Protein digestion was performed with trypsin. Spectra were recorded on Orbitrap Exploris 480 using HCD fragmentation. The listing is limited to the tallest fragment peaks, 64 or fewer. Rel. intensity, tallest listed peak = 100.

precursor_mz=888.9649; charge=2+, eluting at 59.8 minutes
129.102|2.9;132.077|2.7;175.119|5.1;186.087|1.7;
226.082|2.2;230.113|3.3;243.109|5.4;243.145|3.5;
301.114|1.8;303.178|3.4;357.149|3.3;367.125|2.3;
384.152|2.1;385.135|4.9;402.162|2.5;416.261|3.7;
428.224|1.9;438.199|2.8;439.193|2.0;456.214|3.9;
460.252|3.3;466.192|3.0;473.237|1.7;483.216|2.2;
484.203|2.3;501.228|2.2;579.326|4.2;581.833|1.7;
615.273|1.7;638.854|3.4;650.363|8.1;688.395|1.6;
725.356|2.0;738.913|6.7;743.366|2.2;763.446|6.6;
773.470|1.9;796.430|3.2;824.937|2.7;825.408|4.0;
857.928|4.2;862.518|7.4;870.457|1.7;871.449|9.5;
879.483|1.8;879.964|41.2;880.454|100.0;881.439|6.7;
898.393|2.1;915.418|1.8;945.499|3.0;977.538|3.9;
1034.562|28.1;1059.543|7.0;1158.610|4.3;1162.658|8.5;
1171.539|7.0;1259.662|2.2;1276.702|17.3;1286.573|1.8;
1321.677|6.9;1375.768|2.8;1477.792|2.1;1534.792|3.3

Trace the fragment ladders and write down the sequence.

Converting the precursor at m/z 888.9649 (2+) to neutral mass gives 1775.915 Da.

y series, C-terminal end first, starting from the mass of water plus a proton (19.018):
y1 175.119: +156.101 = R
y2 303.178: +128.059 = Q
y3 416.261: +113.083 = L/I
y4 579.326: +163.065 = Y
y5 650.363: +71.037 = A
y6 763.446: +113.083 = L/I
y7 862.518: +99.072 = V
y8 977.538: +115.020 = D
y9 1034.562: +57.024 = G
y10 1162.658: +128.096 = K
y11 1276.702: +114.044 = N
y12 1375.768: +99.066 = V
The whole peptide (MH+) lies 401.15 above the last y ion, matching residues left unassigned

b ladder as read from the N-terminus, with a proton (1.007) as the base:
b2 186.087: +185.080 = a mass that would fit A + N, or G + Q
b3 301.114: +115.027 = D
b4 402.162: +101.048 = T
b5 501.228: +99.066 = V
b6 615.273: +114.045 = N
b7 743.366: +128.093 = K
b9 915.418: +172.052 = a mass that would fit D + G

What the steps support is <185.080>DTVNKGDVLAYLQR; they leave the rest open. L = Leu or Ile.

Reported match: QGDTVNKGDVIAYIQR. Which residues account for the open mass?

185.080: QG, 185.080 by calculation
Peptide mass: 1775.917 Da (calculated).

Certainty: almost certain
Annotation: 175.119 [y1+] | 303.178 [y2+] | 416.261 [y3+] | 579.326 [y4+] | 650.363 [y5+] | 763.446 [y6+] | 862.518 [y7+] | 977.538 [y8+] | 1034.562 [y9+] | 1162.658 [y10+] | 581.833 [y10++] | 1276.702 [y11+] | 638.854 [y11++] | 1375.768 [y12+] | 738.913 [y13++] | 796.430 [y14++] | 824.937 [y15++] | 186.087 [b2+] | 301.114 [b3+] | 402.162 [b4+] | 501.228 [b5+] | 615.273 [b6+] | 743.366 [b7+] | 915.418 [b9+] | 384.152 [b4-H2O+] | 385.135 [b4-NH3+] | 483.216 [b5-H2O+] | 484.203 [b5-NH3+] | 725.356 [b7-H2O+] | 898.393 [b9-NH3+] | 473.237 [a5+] | 879.964 [p-H2O++] | 880.454 [p-NH3++] | 243.145 [internal-NK]